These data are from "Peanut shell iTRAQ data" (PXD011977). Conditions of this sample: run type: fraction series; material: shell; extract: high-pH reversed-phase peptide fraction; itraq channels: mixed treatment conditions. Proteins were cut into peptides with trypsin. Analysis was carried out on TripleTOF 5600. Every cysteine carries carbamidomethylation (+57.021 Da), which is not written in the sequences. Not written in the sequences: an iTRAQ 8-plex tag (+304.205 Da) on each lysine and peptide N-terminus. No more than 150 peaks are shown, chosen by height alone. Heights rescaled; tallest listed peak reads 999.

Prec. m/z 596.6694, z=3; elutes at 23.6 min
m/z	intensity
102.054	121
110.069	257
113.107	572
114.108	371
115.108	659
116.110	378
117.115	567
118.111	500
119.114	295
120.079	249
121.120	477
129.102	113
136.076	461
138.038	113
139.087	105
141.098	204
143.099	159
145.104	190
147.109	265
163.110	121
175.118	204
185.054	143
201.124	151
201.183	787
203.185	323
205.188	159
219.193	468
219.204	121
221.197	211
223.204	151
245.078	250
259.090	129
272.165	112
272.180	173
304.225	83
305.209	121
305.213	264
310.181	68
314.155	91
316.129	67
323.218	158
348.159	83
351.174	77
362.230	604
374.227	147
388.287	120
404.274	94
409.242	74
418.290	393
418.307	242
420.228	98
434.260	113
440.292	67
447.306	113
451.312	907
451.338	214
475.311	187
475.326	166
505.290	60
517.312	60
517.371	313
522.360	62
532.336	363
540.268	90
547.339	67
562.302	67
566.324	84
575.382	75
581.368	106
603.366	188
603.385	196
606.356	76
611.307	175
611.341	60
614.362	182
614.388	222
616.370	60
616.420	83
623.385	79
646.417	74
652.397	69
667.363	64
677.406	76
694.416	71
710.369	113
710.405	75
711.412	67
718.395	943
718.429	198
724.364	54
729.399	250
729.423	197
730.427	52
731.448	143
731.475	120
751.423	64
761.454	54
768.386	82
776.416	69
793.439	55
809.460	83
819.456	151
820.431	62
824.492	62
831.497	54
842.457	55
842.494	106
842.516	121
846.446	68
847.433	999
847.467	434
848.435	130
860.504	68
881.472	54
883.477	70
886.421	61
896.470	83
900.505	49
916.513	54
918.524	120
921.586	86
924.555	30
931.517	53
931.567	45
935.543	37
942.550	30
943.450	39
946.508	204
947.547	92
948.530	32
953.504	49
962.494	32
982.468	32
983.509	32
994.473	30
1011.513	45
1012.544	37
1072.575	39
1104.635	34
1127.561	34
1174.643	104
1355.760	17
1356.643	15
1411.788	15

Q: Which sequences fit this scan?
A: GLGADEVLDYK (almost certain, 99%)

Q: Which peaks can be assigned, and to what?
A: 102.054 [imm. E] | 113.107 [reporter] | 114.108 [reporter] | 115.108 [reporter] | 116.110 [reporter] | 117.115 [reporter] | 118.111 [reporter] | 119.114 [reporter] | 121.120 [reporter] | 136.076 [imm. Y] | 305.209 [intact tag] | 362.230 [b1] | 451.312 [y1] | 475.311 [b2] | 532.336 [b3] | 603.385 [b4] | 614.388 [y2] | 718.395 [b5] | 729.399 [y3] | 824.492 [y4-H2O] | 842.494 [y4] | 847.433 [b6] | 848.435 [b6 isotope] | 946.508 [b7] | 1174.643 [b9]